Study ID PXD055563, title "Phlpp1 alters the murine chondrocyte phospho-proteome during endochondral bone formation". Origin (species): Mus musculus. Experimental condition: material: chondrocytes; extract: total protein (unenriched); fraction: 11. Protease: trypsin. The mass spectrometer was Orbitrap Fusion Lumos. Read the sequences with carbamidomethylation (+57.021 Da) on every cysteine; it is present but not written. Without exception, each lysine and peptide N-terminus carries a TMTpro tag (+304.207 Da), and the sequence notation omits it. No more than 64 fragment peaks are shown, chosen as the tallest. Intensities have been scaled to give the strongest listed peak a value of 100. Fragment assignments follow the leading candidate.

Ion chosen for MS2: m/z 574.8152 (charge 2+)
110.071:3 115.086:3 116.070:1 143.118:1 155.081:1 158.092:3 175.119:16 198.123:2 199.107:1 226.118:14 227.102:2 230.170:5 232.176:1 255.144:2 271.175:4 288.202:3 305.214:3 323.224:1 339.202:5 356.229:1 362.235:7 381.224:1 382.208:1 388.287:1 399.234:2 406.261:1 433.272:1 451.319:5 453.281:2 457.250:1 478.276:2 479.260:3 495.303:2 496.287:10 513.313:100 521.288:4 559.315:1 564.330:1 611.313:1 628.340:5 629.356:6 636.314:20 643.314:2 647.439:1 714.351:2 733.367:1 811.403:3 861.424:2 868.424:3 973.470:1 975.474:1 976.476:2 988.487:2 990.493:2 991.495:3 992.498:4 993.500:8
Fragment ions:
175.12 y1 +R
288.20 y2 +L
513.31 y4 +PQ
628.34 y5 +D
406.26 b1 +T
521.29 b2 +D
636.31 b3 +D
733.37 b4 +P
861.42 b5 +Q
158.09 y1-NH3
271.18 y2-NH3
399.23 y3-NH3
495.30 y4-H2O
496.29 y4-NH3
611.31 y5-NH3
198.12 int(PQ-CO)
226.12 int(PQ)
339.20 int(PQL)
305.21 tag ion
Plausible peptides:
1. TDDPQLR (low)
2. TDDPQIR (low)
I/L variants: identical fragment masses.